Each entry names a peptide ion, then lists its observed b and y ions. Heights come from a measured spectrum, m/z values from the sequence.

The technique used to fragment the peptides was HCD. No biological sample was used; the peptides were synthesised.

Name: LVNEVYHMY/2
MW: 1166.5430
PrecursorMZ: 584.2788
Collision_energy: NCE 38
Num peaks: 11
182.081 250 y1
213.160 422 b2
313.122 144 y2
327.203 98 b3
450.181 999 y3
456.245 55 b4
613.244 345 y4
712.312 121 y5
841.355 68 y6
955.398 255 y7
1054.466 60 y8

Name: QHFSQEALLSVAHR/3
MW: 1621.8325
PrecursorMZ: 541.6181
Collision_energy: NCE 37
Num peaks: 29
156.593 10 y2++
175.119 266 y1
192.111 17 y3++
241.645 26 y4++
266.125 66 b2
285.161 46 y5++
312.178 95 y2
314.646 16 b5++
341.703 33 y6++
379.167 52 b6++
383.215 300 y3
398.245 6 y7++
413.193 70 b3
414.685 34 b7++
471.227 3 b8++
482.283 221 y4
500.225 58 b4
569.315 999 y5
605.831 3 y11++
628.284 53 b5
682.399 535 y6
747.894 3 y13++
757.326 108 b6
795.484 167 y7
828.363 152 b7
866.521 59 y8
941.448 58 b8
995.563 22 y9
1210.654 3 y11

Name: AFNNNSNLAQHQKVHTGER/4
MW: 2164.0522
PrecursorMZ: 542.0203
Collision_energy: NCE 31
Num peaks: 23
175.119 421 y1
219.113 856 b2
361.183 207 y3
430.894 153 y11+++
462.231 453 y4
477.759 145 y8++
535.613 911 y14+++
546.289 552 y9++
568.617 185 b15+++
573.628 476 y15+++
599.290 655 y5
602.299 280 b16+++
606.281 563 b11++
610.318 404 y10++
611.642 246 y16+++
645.837 999 y11++
649.656 435 y17+++
698.358 263 y6
702.379 541 y12++
759.400 706 y13++
802.916 969 y14++
826.453 188 y7
859.938 500 y15++

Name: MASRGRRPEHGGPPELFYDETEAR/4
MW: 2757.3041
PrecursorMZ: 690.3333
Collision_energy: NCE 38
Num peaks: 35
175.119 410 y1
203.085 20 b2
246.156 454 y2
330.174 14 b6++
375.199 74 y3
408.224 35 b7++
412.544 20 b11+++
431.551 329 b12+++
446.218 42 b4
463.902 732 b13+++
476.246 342 y4
496.253 157 b14+++
503.239 25 b5
521.272 78 b9++
539.267 999 b15+++
576.962 288 b16+++
589.802 43 b10++
605.289 633 y5
618.312 49 b11++
625.985 49 b17+++
646.823 423 b12++
659.341 30 b6
680.339 44 b18+++
695.349 49 b13++
718.681 52 b19+++
720.316 952 y6
743.876 40 b14++
808.397 843 b15++
815.442 23 b7
864.939 164 b16++
883.379 828 y7
938.473 63 b17++
1030.448 361 y8
1143.532 75 y9
1369.627 29 y11

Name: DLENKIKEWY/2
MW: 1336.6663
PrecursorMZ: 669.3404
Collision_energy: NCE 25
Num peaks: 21
182.081 249 y1
229.118 391 b2
358.161 206 b3
368.160 405 y2
472.204 84 b4
485.764 61 b8++
490.764 178 y7++
497.203 86 y3
555.285 322 y8++
578.803 999 b9++
600.299 92 b5
611.827 450 y9++
625.298 273 y4
713.383 303 b6
738.382 231 y5
841.478 124 b7
866.477 94 y6
970.520 293 b8
980.520 190 y7
1109.563 124 y8
1156.600 51 b9

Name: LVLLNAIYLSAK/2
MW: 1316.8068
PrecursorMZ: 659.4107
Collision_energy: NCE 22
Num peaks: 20
147.113 147 y1
213.160 961 b2
218.150 67 y2
305.182 135 y3
326.244 718 b3
418.266 56 y4
439.328 249 b4
496.792 43 y9++
553.334 551 y10++
581.329 235 y5
602.869 51 y11++
624.408 80 b6
694.413 278 y6
737.492 48 b7
765.451 529 y7
879.493 999 y8
900.555 36 b8
992.578 583 y9
1013.639 45 b9
1105.662 818 y10

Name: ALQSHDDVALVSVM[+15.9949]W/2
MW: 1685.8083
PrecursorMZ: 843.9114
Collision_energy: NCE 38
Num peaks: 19
185.128 72 b2
205.097 114 y1
313.187 56 b3
352.133 816 y2
400.219 38 b4
433.704 29 b8++
451.201 28 y3
469.222 61 b9++
525.764 23 b10++
537.278 77 b5
618.815 12 b12++
652.305 190 b6
767.332 490 b7
866.400 571 b8
937.437 999 b9
1035.518 53 y9
1050.521 368 b10
1149.590 66 b11
1236.622 21 b12

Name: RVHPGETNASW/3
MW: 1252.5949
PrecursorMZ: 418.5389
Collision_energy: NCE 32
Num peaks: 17
197.121 16 b3++
205.097 340 y1
245.648 25 b4++
256.177 55 b2
274.159 108 b5++
292.129 118 y2
338.680 300 b6++
389.204 246 b7++
393.236 999 b3
446.225 453 b8++
481.744 143 b9++
490.288 23 b4
547.310 62 b5
676.353 127 b6
777.400 81 b7
891.443 80 b8
962.480 11 b9

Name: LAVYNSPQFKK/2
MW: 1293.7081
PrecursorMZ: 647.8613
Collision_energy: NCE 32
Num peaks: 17
147.113 241 y1
185.128 999 b2
275.208 128 y2
284.197 381 b3
422.276 138 y3
424.735 33 y7++
447.260 29 b4
506.267 342 y8++
555.801 470 y9++
591.319 320 y10++
647.388 403 y5
648.335 645 b6
734.420 305 y6
848.462 551 y7
1011.526 731 y8
1110.594 270 y9
1181.631 67 y10